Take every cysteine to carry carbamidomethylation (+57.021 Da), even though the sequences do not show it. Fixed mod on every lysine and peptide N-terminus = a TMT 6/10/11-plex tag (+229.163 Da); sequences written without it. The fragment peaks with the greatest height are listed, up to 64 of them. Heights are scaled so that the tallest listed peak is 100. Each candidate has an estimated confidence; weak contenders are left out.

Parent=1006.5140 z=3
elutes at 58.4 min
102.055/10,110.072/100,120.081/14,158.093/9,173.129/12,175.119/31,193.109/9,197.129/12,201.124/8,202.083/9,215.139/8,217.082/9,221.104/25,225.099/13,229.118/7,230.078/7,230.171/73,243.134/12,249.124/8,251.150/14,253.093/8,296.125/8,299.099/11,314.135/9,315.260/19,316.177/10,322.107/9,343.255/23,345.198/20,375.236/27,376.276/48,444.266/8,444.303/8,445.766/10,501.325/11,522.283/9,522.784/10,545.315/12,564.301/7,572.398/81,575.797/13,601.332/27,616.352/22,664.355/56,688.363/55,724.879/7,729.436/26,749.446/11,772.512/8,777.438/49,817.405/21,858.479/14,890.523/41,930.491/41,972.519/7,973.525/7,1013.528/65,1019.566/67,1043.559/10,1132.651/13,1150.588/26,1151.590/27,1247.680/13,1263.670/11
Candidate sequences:
* ITGM[+31.9898]LLEIDNSELLHM[+15.9949]LESPESLR: fairly confident
Mods: dioxidation on M4 and oxidation on M16 | Formula: C126[13C]4H218N31[15N]O45S2 | Calculated mass: 3016.5300 Da | Precursor mass error: -3.2 ppm | Intensity explained: 69% | Bonds covered: 15 of 23 | Measured neutral mass: 3016.520 Da
Ions assigned: imm. H (110.072); whole tag (230.171); b7 (1019.566); y9-CH4SO (1013.528); b4 (664.355); y6 (688.363); b5 (777.438); b6 (890.523); y8 (930.491); y1 (175.119); y10-CH4SO isotope (1151.590); y3 (375.236); y5 (601.332); y10-CH4SO (1150.588); b1 (343.255); y7 (817.405); a1 (315.260); internal-LH (251.150); b8 (1132.651); b9 (1247.680); internal-LE (243.134); internal-SL-CO (173.129); a5 (749.446); y11-CH4SO (1263.670); b3 (501.325); imm. E (102.055); y1-NH3 (158.093); internal-SE (217.082); internal-ESP (314.135); internal-TGM[+31.9898] (322.107); internal-NS (202.083); internal-LE-CO (215.139); internal-SL (201.124); internal-ESP-H2O (296.125); b2 (444.303); internal-DN (230.078); internal-ID (229.118)

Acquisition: The origin of the sample is Mus musculus. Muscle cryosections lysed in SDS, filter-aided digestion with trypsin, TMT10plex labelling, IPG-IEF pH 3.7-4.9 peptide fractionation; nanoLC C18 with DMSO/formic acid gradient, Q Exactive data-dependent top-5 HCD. The proteins underwent trypsin digestion. The fragmentation method was HCD, and the measurements were made on Q Exactive.